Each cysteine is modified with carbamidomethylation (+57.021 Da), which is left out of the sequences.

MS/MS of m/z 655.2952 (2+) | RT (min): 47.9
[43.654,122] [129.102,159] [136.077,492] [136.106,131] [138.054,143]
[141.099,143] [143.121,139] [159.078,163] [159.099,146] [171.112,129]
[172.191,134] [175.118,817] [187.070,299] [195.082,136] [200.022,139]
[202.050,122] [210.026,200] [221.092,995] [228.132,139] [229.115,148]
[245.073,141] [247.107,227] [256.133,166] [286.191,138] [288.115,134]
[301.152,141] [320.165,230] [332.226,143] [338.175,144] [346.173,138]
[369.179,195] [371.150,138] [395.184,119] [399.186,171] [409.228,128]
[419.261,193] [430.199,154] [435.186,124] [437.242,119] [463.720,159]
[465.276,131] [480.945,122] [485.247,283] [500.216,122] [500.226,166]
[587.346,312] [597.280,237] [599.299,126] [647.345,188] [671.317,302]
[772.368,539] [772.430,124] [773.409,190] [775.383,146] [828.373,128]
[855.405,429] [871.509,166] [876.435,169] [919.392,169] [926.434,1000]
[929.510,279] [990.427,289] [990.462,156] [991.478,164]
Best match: YGVAM[+15.9949]TGEFYR
ID confidence: 99%
Other candidates: none
Mods: oxidation on M5
Molecular formula: C59H84N14O18S
Mass error: -3.8 ppm
Share of listed intensity explained: 39%
Backbone bonds with an ion: 7 of 10
Protein: Uncharacterized protein (CHLRE_02g095146v5, A8JEG6)
Organism: Chlamydomonas reinhardtii
Order taken from the database: Y1-G2, G7-E8, F9-Y10
Interpreted peaks:
[43.654,122](unassigned) [129.102,159](unassigned) [136.077,492](imm. Y) [136.106,131](unassigned) [138.054,143](unassigned)
[141.099,143](unassigned) [143.121,139](unassigned) [159.078,163](unassigned) [159.099,146](unassigned) [171.112,129](unassigned)
[172.191,134](unassigned) [175.118,817](y1) [187.070,299](unassigned) [195.082,136](unassigned) [200.022,139](unassigned)
[202.050,122](unassigned) [210.026,200](unassigned) [221.092,995](b2) [228.132,139](int GVA) [229.115,148](unassigned)
[245.073,141](unassigned) [247.107,227](unassigned) [256.133,166](unassigned) [286.191,138](unassigned) [288.115,134](unassigned)
[301.152,141](unassigned) [320.165,230](b3) [332.226,143](unassigned) [338.175,144](unassigned) [346.173,138](unassigned)
[369.179,195](unassigned) [371.150,138](unassigned) [395.184,119](unassigned) [399.186,171](unassigned) [409.228,128](unassigned)
[419.261,193](unassigned) [430.199,154](unassigned) [435.186,124](int TGEF) [437.242,119](unassigned) [463.720,159](unassigned)
[465.276,131](unassigned) [480.945,122](unassigned) [485.247,283](y3) [500.216,122](unassigned) [500.226,166](unassigned)
[587.346,312](unassigned) [597.280,237](unassigned) [599.299,126](unassigned) [647.345,188](unassigned) [671.317,302](y5)
[772.368,539](y6) [772.430,124](unassigned) [773.409,190](unassigned) [775.383,146](unassigned) [828.373,128](unassigned)
[855.405,429](unassigned) [871.509,166](unassigned) [876.435,169](unassigned) [919.392,169](y7) [926.434,1000](y8-CH4SO)
[929.510,279](unassigned) [990.427,289](y8) [990.462,156](unassigned) [991.478,164](unassigned)

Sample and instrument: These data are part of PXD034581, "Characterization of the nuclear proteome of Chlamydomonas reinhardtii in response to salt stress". The sample was sourced from Chlamydomonas reinhardtii. Sample details: strain: CC-503 cw92 mt+; material: cells; extract: nuclear proteins; medium: TAP medium; time: 24 h. The proteins underwent trypsin digestion. Spectrometer: maXis.